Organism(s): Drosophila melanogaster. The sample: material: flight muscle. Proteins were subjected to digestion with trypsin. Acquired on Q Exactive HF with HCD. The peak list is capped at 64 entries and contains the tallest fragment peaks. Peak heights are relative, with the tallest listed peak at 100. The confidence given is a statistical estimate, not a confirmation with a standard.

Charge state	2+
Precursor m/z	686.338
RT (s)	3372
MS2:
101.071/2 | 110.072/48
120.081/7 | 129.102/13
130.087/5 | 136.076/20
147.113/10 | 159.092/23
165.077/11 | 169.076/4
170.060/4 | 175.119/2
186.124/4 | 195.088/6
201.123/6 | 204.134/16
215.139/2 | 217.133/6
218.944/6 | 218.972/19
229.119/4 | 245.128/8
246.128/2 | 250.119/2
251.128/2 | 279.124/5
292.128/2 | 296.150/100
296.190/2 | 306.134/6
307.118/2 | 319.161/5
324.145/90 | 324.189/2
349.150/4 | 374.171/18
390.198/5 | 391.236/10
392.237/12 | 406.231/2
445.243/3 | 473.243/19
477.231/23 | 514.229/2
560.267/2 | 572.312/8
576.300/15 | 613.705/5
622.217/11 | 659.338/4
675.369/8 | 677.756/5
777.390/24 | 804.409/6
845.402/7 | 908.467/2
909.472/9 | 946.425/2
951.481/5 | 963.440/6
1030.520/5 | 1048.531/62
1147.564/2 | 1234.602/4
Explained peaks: 147.113 = y1, 204.134 = y2, 319.161 = y3, 390.198 = y4, 477.231 = y5, 576.300 = y6, 675.369 = y7, 804.409 = y8, 951.481 = y9, 1048.531 = y10, 1234.602 = y11, 324.145 = b2, 129.102 = y1-H2O, 130.087 = y1-NH3, 186.124 = y2-H2O, 1030.520 = y10-H2O, 306.134 = b2-H2O, 296.150 = a2, 201.123 = EV-CO internal, 217.133 = PF-CO internal, 229.119 = EV internal, 245.128 = PF internal, 374.171 = PFE internal, 473.243 = PFEV internal, 572.312 = PFEVV internal, 659.338 = PFEVVS internal, 110.072 = Imm-H, 120.081 = Imm-F, 159.092 = Imm-W
ID: HWPFEVVSADGK
Chance of being right: 0.99
Theoretical neutral mass: 1370.6619 Da
Cleavages seen: 11 of 11
Protein match: Heat shock 70 kDa protein cognate 4 (Hsc70-4, P11147)
Protein's organism: Drosophila melanogaster
Neutral mass: 1370.661 Da
Residues the ladder does not order: none